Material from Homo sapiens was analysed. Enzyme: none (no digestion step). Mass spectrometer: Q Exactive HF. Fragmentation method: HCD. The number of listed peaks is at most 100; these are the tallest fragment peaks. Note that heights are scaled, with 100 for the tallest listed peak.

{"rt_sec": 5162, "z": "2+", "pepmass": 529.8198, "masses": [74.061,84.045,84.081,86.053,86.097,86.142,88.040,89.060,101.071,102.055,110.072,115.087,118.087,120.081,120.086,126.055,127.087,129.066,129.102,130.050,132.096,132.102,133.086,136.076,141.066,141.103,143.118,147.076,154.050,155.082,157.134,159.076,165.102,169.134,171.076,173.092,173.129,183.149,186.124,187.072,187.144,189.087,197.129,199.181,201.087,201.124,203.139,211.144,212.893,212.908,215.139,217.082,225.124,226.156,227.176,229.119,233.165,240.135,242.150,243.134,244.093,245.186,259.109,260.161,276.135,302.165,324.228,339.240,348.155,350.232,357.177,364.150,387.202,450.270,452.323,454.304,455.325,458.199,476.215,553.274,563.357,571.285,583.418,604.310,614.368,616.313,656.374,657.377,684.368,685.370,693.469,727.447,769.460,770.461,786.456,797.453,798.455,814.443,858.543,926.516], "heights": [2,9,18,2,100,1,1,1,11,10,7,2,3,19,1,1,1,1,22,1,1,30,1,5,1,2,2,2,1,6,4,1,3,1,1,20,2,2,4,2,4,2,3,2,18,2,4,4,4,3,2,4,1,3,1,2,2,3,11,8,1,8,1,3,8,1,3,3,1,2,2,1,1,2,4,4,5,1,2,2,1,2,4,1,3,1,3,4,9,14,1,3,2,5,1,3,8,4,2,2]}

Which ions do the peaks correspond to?
84.045: imm E-H2O | 84.081: imm K-NH3 | 86.097: imm L/I | 101.071: imm Q | 102.055: imm E | 120.081: imm F | 132.102: y1 | 173.092: a2 | 183.149: internal-PI-CO | 201.087: b2 | 211.144: internal-PI | 226.156: internal-KP | 227.176: y2-H2O | 245.186: y2 | 276.135: internal-FQ | 324.228: internal-PIL | 339.240: internal-KPI | 348.155: b3 | 452.323: internal-KPIL | 455.325: y4 | 458.199: b4-H2O | 476.215: b4 | 583.418: y5 | 604.310: b5 | 786.456: a7 | 814.443: b7 | 858.543: y7

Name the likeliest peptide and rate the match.
AEFQKPILL (near certain)

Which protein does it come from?
E3 ubiquitin-protein ligase RNFT1 (RNFT1, Q5M7Z0), residues 380 to 388.

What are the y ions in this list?
y1, y2, y4, y5 and y7.

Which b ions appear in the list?
b2, b3, b4, b5 and b7.

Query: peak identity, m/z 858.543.
Assignment for m/z 858.543: y7, i.e. the last 7 residues (FQKPILL), charge 1+.